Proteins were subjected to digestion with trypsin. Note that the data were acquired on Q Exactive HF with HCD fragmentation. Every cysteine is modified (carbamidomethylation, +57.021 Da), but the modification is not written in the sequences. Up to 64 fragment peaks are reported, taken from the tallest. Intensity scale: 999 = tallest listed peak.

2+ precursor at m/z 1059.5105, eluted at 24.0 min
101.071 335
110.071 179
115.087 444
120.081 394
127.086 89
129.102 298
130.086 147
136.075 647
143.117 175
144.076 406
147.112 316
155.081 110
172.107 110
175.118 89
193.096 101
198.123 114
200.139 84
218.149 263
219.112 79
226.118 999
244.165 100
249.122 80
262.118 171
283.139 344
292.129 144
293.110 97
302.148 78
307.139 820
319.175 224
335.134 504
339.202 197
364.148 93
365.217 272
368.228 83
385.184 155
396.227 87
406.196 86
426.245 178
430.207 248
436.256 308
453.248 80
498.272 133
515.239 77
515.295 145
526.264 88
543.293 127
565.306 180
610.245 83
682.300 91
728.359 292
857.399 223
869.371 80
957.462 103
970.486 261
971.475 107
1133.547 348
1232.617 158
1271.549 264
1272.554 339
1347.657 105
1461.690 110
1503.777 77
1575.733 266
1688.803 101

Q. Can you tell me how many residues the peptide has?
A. 18 residues in total.

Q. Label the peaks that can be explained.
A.
y1 147.112
y2 218.149
y3 365.217
y4 436.256
y6 728.359
y7 857.399
y8 970.486
y9 1133.547
y10 1232.617
y11 1347.657
y12 1461.690
y13 1575.733
y14 1688.803
y16²⁺ 957.462
b3 302.148
b4 430.207
b5 543.293
y1-H2O 129.102
y1-NH3 130.086
y2-H2O 200.139
b5-NH3 526.264
b8-NH3 869.371
a5 515.295
GPQ internal 283.139
PQL internal 339.202
YEA internal 364.148
YLE internal 406.196
immonium Q 101.071
immonium F 120.081
immonium Y 136.075

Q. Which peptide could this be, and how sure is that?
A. {"FGPQLNNDVYLEYEAFAK": "99%"}